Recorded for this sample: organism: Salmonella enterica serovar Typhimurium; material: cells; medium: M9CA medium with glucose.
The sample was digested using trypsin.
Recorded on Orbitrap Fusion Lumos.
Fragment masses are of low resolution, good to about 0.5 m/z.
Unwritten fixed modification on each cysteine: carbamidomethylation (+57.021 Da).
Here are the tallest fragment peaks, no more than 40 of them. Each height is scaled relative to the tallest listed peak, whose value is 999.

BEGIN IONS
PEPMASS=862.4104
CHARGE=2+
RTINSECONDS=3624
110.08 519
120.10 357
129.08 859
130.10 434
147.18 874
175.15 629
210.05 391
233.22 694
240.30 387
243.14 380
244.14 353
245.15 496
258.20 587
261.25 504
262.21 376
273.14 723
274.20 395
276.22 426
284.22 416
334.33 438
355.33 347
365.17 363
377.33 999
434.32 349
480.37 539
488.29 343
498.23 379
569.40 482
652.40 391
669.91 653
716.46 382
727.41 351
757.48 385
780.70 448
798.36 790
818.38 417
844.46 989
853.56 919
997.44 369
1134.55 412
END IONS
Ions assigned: imm. H (110.08), imm. F (120.10), y_1+ (147.18), a_2+ (233.22), b_2+ (261.25), y_2+ (276.22), y_3+ (377.33), b_6+ (727.41), b_7+ (798.36), precursor-H2O++ (853.56), y_8+ (997.44), y_9+ (1134.55)
Call: IFNTNHAFCLETEK (99%)
Modified residues: only the fixed ones | Formula: C76H114N20O24S | Monoisotopic mass: 1722.8036 Da | Mass error: +1.6 ppm | Intensity explained: 35% | Bond coverage: 7 of 13 | Order not fixed by the main ion series: I1-F2, N3-N5, F8-E11